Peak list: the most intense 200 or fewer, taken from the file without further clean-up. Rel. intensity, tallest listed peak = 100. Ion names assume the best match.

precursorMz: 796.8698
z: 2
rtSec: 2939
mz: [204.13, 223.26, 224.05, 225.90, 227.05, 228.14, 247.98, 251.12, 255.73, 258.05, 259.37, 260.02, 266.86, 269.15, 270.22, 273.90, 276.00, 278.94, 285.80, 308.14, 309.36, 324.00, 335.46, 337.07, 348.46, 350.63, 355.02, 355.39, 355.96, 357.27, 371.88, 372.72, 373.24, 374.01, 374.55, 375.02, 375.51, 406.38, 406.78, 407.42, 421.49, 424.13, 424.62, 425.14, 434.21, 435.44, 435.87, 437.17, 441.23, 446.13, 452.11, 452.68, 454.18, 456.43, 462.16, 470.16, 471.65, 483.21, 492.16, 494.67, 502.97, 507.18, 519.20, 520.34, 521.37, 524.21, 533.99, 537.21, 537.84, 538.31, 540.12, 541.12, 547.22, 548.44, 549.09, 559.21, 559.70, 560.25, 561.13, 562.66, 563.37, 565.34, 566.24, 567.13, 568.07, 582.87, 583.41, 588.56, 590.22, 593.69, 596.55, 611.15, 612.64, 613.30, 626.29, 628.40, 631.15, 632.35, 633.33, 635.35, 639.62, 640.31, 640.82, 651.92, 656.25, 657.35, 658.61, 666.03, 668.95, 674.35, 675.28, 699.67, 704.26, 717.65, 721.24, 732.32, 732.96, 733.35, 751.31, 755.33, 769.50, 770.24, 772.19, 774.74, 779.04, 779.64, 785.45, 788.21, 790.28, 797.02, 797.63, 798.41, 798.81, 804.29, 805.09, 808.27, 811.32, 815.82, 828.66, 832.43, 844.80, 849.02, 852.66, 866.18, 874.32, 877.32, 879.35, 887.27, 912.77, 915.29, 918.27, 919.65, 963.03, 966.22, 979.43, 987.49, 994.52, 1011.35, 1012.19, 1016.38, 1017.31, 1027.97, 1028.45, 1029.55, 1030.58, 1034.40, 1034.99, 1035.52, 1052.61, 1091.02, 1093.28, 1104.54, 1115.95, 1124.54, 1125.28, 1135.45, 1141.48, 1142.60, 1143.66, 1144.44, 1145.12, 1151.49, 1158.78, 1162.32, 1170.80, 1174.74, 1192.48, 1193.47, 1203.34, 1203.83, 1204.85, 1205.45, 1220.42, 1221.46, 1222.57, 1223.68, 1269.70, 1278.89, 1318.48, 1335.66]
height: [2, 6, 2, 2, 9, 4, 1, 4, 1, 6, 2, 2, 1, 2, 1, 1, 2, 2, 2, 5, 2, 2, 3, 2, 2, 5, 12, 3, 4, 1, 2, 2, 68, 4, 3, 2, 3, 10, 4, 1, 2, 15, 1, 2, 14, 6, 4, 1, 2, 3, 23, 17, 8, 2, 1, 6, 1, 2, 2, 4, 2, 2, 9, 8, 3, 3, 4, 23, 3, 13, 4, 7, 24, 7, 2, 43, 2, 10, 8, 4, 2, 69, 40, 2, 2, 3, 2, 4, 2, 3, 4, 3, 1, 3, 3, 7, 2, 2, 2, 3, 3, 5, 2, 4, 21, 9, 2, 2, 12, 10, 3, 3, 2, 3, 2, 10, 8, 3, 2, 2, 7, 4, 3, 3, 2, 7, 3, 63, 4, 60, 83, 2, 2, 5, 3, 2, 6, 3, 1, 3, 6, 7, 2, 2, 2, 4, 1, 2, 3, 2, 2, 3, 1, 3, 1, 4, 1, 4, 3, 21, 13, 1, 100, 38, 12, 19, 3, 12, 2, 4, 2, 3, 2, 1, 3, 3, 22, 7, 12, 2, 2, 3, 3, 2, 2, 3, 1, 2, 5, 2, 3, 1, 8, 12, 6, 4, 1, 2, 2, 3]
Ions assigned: y8 at 1028.45, b6 at 565.34, y3 at 373.24, p-H2O 2+ at 788.21, y4 at 559.21, y8 iso1 at 1029.55, b6-H2O at 547.22, b5 at 452.11, a6 at 537.21, y9 at 1141.48, b10-H2O at 1016.38, y5-H2O at 656.25, b10 at 1034.40, a5 at 424.13, b5-H2O at 434.21, b10-H2O iso1 at 1017.31, y5 at 674.35, y13 2+ at 732.32, y5-H2O iso1 at 657.35, b11 at 1220.42, y9 iso1 at 1142.60, b3 at 258.05, b8 at 790.28, y5 iso1 at 675.28, y11 at 1335.66
Peptide: EGAGHLPQEDWPEK
Reliability: confident, 99%
Next best: n/a
PTMs: none | Formula: C70H101N19O24 | Share of listed intensity explained: 45% | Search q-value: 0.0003 | Precursor neutral mass: 1591.725 Da | Cleavage: one end was not made by the enzyme | Order not fixed by the main ion series: G2-A3, G4-H5, P7-Q8, P12-K14

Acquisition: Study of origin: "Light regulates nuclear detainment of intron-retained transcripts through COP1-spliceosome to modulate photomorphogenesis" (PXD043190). organism=Arabidopsis thaliana. Sample conditions: genotype: DCS5 overexpression (YFP tag); treatment: immunoprecipitation bait DCS5 (YFP tag). Protein digestion was performed with trypsin. Spectra from Orbitrap Fusion, fragmentation method HCD. Fragment tolerance: 0.5 m/z.